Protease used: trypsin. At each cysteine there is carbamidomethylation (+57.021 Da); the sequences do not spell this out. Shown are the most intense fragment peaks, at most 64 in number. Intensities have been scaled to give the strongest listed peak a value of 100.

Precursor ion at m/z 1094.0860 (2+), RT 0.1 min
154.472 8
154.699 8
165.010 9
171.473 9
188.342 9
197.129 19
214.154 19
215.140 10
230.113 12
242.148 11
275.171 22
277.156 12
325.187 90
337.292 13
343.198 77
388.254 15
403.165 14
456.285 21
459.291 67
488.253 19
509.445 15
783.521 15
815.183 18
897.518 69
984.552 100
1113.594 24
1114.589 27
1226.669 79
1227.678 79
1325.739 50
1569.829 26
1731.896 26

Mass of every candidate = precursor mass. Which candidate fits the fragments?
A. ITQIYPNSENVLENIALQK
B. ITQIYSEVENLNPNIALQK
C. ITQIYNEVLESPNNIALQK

Answer C: ITQIYNEVLESPNNIALQK. Per candidate, the matched b and y ions number 7 for A, 8 for B and 12 for C.

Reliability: 99%
Peak labels:
m/z 275.171: y_2
m/z 388.254: y_3
m/z 459.291: y_4
m/z 897.518: y_8
m/z 984.552: y_9
m/z 1113.594: y_10
m/z 1226.669: y_11
m/z 1325.739: y_12
m/z 1731.896: y_15
m/z 215.140: b_2
m/z 343.198: b_3
m/z 456.285: b_4
m/z 197.129: b_2-H2O
m/z 325.187: b_3-H2O
m/z 214.154: int. QI-CO
m/z 230.113: int. TQ
m/z 242.148: int. QI
m/z 277.156: int. IY
m/z 1114.589: y_10 isotope
m/z 1227.678: y_11 isotope